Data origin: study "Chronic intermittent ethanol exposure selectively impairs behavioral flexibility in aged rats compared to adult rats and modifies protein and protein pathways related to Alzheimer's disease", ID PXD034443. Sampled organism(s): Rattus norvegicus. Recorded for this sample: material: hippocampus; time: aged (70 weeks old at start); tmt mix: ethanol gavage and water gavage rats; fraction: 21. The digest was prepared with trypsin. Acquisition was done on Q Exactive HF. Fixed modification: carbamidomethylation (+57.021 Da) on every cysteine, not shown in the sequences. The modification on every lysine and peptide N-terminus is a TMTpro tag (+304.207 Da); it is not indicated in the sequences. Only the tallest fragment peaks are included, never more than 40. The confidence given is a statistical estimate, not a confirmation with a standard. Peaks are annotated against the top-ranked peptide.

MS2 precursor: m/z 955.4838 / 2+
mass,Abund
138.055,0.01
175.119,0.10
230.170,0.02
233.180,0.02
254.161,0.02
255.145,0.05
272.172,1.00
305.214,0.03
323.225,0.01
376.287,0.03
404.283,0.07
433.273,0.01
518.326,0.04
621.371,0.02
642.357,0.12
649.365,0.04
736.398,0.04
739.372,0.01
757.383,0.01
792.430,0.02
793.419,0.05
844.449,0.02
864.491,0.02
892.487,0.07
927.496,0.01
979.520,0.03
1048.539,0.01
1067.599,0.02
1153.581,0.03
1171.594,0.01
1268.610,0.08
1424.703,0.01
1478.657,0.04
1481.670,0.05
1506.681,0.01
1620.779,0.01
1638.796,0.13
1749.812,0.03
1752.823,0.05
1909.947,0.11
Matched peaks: y(1) +R at 175.119, y(2) +P at 272.172, y(6) at 642.357, y(7) +N(deam) at 757.383, y(15) at 1506.681, b(1) +V at 404.283, b(2) +N at 518.326, b(3) +M at 649.365, b(4) +S at 736.398, b(5) +G at 793.419, b(6) +V at 892.487, b(7) +S at 979.520, b(9) +SS at 1153.581, b(10) +N(deam) at 1268.610, b(12) +GV at 1424.703, b(14) +VD at 1638.796, y(2)-H2O at 254.161, y(2)-NH3 at 255.145, y(7)-H2O at 739.372, b(8)-H2O at 1048.539, b(14)-H2O at 1620.779, a(1) at 376.287, a(3) at 621.371, a(6) at 864.491, cleaved tag at 305.214
Likeliest peptide: VNMSGVSSSN(deam)GVVDPR
Probability correct: 99%
Modifications: deamidation on N10 | Mass error: -0.3 ppm | Backbone bonds with an ion: 12 of 15 | Measured neutral mass: 1908.953 Da | Residues whose order the peaks leave open: G11-V12, V13-D14